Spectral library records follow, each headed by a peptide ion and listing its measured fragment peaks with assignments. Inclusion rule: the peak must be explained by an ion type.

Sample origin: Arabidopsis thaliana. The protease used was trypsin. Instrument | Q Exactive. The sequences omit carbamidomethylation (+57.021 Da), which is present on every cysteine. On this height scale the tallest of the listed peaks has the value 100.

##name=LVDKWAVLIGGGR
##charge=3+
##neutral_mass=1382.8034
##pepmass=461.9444
346.187	100 <y4>
459.269	65 <y5>
572.353	43 <y6>
624.360	5 <b5-H2O>
642.365	6 <b5>
671.427	10 <y7>
685.410	5 <a6>
713.398	42 <b6>
742.456	14 <y8>
784.471	6 <a7>
812.469	48 <b7>
925.555	20 <b8>
928.538	14 <y9>
Posterior probability: 0.99

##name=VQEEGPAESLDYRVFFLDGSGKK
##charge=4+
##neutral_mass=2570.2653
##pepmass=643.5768
476.281	28 <y5>
543.243	22 <b5>
591.310	50 <y6>
677.021	19 <y18^3>
704.403	12 <y7>
708.885	67 <y12^2>
757.396	6 <y13-H2O^2>
766.404	57 <y13^2>
822.943	27 <y14^2>
866.459	100 <y15^2>
921.988	13 <y16-H2O^2>
930.982	53 <y16^2>
957.497	13 <y17-H2O^2>
966.499	36 <y17^2>
1015.029	37 <y18^2>
1043.543	21 <y19^2>
Posterior probability: 0.99